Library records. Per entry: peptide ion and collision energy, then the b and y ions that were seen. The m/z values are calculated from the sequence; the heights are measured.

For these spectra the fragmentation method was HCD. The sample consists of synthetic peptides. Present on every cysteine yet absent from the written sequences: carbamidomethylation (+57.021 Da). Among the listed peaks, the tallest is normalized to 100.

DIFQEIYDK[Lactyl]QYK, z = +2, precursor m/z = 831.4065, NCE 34
147.113 = 55% [y1]
229.118 = 66% [b2]
310.176 = 22% [y2]
376.187 = 12% [b3]
438.235 = 15% [y3]
633.288 = 19% [b5]
638.351 = 32% [y4]
753.378 = 30% [y5]
916.441 = 100% [y6]
1029.525 = 49% [y7]
1158.568 = 56% [y8]
1286.626 = 12% [y9]
1433.695 = 11% [y10]

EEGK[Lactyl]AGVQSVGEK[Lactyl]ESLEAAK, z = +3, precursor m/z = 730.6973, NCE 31
147.113 = 71% [y1]
218.150 = 29% [y2]
289.187 = 13% [y3]
372.182 = 100% [b7++]
374.198 = 4% [y7++]
418.230 = 17% [y4]
479.727 = 7% [b9++]
516.230 = 27% [b4]
531.314 = 7% [y5]
567.288 = 16% [y10++]
618.346 = 36% [y6]
644.289 = 8% [b6]
660.338 = 9% [y12++]
722.352 = 44% [b13++]
743.357 = 20% [b7]
747.388 = 49% [y7]
802.412 = 15% [y15++]
871.416 = 8% [b8]
947.504 = 25% [y8]
951.452 = 1% [b17++]
958.448 = 9% [b9]
1057.516 = 4% [b10]
1076.547 = 5% [y9]
1114.537 = 3% [b11]
1133.568 = 89% [y10]
1232.637 = 3% [y11]
1319.669 = 9% [y12]

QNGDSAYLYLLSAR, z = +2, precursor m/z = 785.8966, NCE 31
175.119 = 37% [y1]
243.109 = 19% [b2]
246.156 = 10% [y2]
300.130 = 9% [b3]
333.188 = 33% [y3]
415.157 = 9% [b4]
446.272 = 33% [y4]
559.356 = 29% [y5]
573.226 = 2% [b6]
664.846 = 9% [y12++]
722.420 = 63% [y6]
736.290 = 1% [b7]
835.504 = 60% [y7]
998.567 = 100% [y8]
1069.604 = 38% [y9]
1156.636 = 50% [y10]
1238.605 = 2% [b11]
1271.663 = 21% [y11]
1328.684 = 52% [y12]
1442.727 = 13% [y13]

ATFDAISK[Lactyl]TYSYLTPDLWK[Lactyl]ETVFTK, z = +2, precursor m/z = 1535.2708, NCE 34
147.113 = 12% [y1]
173.092 = 9% [b2]
248.160 = 21% [y2]
395.229 = 52% [y3]
435.187 = 55% [b4]
494.297 = 20% [y4]
506.225 = 62% [b5]
595.345 = 30% [y5]
619.309 = 22% [b6]
706.341 = 12% [b7]
724.388 = 39% [y6]
924.504 = 39% [y7]
1007.504 = 8% [b9]
1110.583 = 28% [y8]
1223.667 = 18% [y9]
1435.747 = 100% [y11]
1536.794 = 36% [y12]
1649.879 = 26% [y13]
1812.942 = 14% [y14]
1899.974 = 11% [y15]

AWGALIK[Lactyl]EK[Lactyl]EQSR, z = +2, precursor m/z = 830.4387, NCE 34
175.119 = 25% [y1]
258.124 = 20% [b2]
262.151 = 9% [y2]
315.145 = 42% [b3]
386.182 = 21% [b4]
390.210 = 9% [y3]
499.266 = 19% [b5]
519.252 = 16% [y4]
524.767 = 4% [y7++]
612.350 = 2% [b6]
719.368 = 24% [y5]
848.411 = 43% [y6]
1048.527 = 100% [y7]
1161.611 = 66% [y8]
1274.695 = 37% [y9]
1345.732 = 9% [y10]
1402.754 = 47% [y11]